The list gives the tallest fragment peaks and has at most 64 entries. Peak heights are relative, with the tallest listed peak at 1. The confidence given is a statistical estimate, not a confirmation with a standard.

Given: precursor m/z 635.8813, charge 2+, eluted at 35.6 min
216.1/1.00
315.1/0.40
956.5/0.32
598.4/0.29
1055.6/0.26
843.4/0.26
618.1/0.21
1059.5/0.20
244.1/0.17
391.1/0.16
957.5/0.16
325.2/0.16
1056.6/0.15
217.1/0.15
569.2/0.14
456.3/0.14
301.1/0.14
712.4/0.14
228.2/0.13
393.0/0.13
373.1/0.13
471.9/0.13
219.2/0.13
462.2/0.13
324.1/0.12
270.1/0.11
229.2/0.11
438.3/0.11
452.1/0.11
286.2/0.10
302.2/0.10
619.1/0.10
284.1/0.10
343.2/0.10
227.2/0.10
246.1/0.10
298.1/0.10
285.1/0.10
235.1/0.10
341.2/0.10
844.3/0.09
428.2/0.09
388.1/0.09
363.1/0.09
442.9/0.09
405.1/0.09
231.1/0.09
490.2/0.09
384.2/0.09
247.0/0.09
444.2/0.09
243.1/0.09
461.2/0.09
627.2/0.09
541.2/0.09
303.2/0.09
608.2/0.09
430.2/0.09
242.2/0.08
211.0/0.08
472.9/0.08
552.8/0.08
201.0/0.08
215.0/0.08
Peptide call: SQVIMNPLLKK - very high
Formula: C57H103N15O15S | Calculated monoisotopic mass: 1269.7479 Da | Precursor error: +0.1 ppm | Bond coverage: 6 of 10 | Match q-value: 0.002 | Source protein: Uncharacterized ATPase YjoB (yjoB, O34703) | Taxon: Bacillus subtilis | Measured neutral mass: 1269.748 Da | Residues the ladder does not order: S1-Q2, P7-L8, L9-K11
Explained peaks: 216.1 b2; 315.1 b3; 956.5 y8; 598.4 y5; 1055.6 y9; 843.4 y7; 957.5 y8 M+1; 1056.6 y9 M+1; 712.4 y6; 298.1 b3-17; 844.3 y7 M+1; 428.2 b4; 388.1 y3; 541.2 b5-18

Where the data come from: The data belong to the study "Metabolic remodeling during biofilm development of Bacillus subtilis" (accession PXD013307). This one is from Bacillus subtilis subsp. subtilis NCIB 3610 = ATCC 6051 = DSM 10. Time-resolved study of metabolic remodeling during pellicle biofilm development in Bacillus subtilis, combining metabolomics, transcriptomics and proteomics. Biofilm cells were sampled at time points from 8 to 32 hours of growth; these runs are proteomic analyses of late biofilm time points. Conditions of this sample: strain: NCIB 3610; material: pellicle biofilm cells; time: 28 h. The peptides come from proteins digested with trypsin. The fragments were produced by HCD. Fragments were measured at unit resolution, so match them within 0.5 m/z.